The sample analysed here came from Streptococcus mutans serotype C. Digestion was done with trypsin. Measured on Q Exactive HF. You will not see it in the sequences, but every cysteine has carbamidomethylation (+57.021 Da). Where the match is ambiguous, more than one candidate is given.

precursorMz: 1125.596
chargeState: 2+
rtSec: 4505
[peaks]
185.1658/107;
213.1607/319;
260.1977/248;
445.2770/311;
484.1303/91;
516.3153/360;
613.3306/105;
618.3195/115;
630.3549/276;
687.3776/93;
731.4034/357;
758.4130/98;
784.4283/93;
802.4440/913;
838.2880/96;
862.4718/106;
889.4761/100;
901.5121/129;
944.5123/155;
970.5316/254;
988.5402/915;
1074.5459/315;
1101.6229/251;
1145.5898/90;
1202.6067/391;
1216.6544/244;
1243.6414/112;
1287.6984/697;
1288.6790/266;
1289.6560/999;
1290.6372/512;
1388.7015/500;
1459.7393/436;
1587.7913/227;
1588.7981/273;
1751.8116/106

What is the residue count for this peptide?
The peptide is 22 residues long.

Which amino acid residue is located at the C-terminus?
Arginine (R).

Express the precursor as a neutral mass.
2249.177 Da, where the mass equals 2 times (m/z − 1.00728).

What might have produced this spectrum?
- VIVSTYQAVSGAGQSAINETVR (confidence 90%)

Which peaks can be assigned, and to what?
185.1658 a2 | 213.1607 b2 | 618.3195 y5 | 731.4034 y6 | 784.4283 y7-H2O | 802.4440 y7 | 862.4718 b8 | 889.4761 y8 | 944.5123 b9-NH3 | 1074.5459 y10 | 1145.5898 y11 | 1202.6067 y12 | 1289.6560 y13 | 1388.7015 y14 | 1459.7393 y15 | 1587.7913 y16 | 1588.7981 y16+i

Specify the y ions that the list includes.
y5, y6, y7, y8, y10, y11, y12, y13, y14, y15 and y16.

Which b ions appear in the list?
b2 and b8.